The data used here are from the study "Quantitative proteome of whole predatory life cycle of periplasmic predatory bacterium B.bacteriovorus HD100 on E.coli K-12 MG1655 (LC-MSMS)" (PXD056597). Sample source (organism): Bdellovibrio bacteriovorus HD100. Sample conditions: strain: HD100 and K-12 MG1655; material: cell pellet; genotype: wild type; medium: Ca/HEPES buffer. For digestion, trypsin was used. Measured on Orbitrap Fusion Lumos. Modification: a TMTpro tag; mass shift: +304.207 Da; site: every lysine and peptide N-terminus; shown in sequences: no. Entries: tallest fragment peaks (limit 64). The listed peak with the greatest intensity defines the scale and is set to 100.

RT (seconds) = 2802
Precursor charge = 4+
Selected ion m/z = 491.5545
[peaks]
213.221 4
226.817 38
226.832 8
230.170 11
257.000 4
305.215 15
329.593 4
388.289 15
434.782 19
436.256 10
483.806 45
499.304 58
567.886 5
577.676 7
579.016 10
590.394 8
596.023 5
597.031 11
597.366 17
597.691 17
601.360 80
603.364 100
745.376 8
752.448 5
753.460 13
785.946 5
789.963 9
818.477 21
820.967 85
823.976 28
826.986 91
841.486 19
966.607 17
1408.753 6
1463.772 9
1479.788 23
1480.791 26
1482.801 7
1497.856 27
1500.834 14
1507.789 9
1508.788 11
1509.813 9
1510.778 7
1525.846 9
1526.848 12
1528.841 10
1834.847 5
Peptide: MKEPVYKR (confident)
PTMs: only the fixed ones
Molecular formula: C71[13C]21H154N16[15N]6O21S
Precursor mass error: -0.9 ppm
Protein match: Uridylate kinase (pyrH, Q6MGY5)
Taxon: Bdellovibrio bacteriovorus
Order taken from the database: P4-V5, Y6-K7
Marked peaks:
  499.304 b3^2+
  483.806 y5^2+
  434.782 b2^2+
  597.366 b5^2+
  966.607 y5
  305.215 whole tag
  753.460 y3-17
  597.031 b7^3+
  436.256 b1
  590.394 y2-17